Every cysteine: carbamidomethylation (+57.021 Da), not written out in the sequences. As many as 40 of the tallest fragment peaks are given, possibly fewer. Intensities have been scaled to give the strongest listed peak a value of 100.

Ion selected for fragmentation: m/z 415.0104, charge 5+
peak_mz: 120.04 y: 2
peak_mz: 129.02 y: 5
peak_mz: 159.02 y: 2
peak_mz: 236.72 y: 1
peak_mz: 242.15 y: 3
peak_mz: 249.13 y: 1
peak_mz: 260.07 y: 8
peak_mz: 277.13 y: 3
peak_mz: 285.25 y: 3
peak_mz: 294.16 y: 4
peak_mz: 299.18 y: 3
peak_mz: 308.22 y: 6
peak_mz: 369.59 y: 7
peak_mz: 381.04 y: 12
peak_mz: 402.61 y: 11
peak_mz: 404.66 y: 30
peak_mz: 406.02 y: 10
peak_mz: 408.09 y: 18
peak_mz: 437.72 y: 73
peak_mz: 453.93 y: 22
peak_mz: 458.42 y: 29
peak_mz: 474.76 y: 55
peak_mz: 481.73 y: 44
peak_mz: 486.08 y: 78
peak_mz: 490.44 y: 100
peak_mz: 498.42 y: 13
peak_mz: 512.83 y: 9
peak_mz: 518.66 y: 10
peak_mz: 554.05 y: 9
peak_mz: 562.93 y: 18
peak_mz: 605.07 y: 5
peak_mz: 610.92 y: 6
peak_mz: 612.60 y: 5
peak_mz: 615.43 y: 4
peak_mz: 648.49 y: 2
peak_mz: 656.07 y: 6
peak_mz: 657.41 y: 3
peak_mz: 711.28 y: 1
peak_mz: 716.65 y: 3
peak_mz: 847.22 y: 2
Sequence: LKFENESVEHFANHEIK
Probability correct: 50%
Competing matches: LKFENESVEHFANHELK [50%]
Matched peaks for the first candidate: Imm-F 120.04 | y_1-H2O 129.02 | y_2 260.07 | b_6^2 381.04 | y_11^3 437.72 | y_8^2 498.42 | y_13^3 518.66 | y_9-H2O^2 554.05 | y_9^2 562.93 | y_15^3 610.92 | y_10^2 612.60 | b_5-NH3 615.43 | y_11^2 656.07 | y_6 711.28 | b_12^2 716.65

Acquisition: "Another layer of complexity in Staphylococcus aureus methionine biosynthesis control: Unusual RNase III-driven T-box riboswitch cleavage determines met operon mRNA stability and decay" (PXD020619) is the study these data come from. Organism(s): Staphylococcus aureus subsp. aureus str. Newman. Enzyme used for proteolysis: trypsin. Fragment masses are of low resolution, good to about 0.5 m/z.